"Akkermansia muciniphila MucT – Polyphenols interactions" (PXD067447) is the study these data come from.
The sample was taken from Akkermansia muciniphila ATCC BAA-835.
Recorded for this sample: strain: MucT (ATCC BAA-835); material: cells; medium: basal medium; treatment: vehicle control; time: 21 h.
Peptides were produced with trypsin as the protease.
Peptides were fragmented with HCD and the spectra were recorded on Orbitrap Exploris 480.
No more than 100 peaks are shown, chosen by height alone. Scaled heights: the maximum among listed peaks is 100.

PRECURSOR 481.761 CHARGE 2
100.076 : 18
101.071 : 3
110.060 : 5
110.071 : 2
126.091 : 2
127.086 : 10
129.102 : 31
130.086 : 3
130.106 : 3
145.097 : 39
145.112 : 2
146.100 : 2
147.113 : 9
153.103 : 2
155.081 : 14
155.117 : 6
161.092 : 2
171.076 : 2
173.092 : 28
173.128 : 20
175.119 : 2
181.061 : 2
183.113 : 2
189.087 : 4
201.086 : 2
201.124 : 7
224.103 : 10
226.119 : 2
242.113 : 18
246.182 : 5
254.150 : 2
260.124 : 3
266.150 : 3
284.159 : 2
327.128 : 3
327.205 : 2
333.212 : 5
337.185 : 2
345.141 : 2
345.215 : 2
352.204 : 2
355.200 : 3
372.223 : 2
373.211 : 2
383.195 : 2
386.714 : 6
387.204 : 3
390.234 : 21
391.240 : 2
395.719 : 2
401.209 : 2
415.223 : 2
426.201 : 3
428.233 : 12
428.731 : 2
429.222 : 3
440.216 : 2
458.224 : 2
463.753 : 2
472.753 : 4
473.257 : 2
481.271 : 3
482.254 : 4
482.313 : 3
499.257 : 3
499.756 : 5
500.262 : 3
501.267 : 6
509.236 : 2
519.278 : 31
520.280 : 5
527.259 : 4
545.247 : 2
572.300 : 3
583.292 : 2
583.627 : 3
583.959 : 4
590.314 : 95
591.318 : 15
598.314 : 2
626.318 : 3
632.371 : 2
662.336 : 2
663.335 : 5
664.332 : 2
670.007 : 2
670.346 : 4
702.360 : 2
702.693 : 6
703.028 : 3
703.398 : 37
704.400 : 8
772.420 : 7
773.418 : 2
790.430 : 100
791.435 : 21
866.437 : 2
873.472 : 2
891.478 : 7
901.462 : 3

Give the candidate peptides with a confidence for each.
ATSLAEGSVK
Match confidence: very strong

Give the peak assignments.
147.113: y_1+
246.182: y_2+
333.212: y_3+
390.234: y_4+
519.278: y_5+
590.314: y_6+
703.398: y_7+
352.204: y_7++
790.430: y_8+
395.719: y_8++
891.478: y_9+
173.092: b_2+
260.124: b_3+
373.211: b_4+
129.102: y_1-H2O+
130.086: y_1-NH3+
372.223: y_4-H2O+
501.267: y_5-H2O+
572.300: y_6-H2O+
772.420: y_8-H2O+
386.714: y_8-H2O++
387.204: y_8-NH3++
873.472: y_9-H2O+
155.081: b_2-H2O+
242.113: b_3-H2O+
355.200: b_4-H2O+
145.097: a_2+
345.215: a_4+
472.753: prec-H2O++
161.092: internal-TS-CO
171.076: internal-TS-H2O
173.128: internal-SL-CO
183.113: internal-SL-H2O
189.087: internal-TS
201.086: internal-AE
201.124: internal-SL
345.141: internal-AEGS
130.106: y_1-H2O+ isotope
146.100: a_2+ isotope
391.240: y_4+ isotope
473.257: prec-H2O++ isotope
520.280: y_5+ isotope
591.318: y_6+ isotope
704.400: y_7+ isotope
773.418: y_8-H2O+ isotope
791.435: y_8+ isotope

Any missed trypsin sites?
Count: 0.

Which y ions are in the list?
y1, y2, y3, y4, y5, y6, y7, y8 and y9.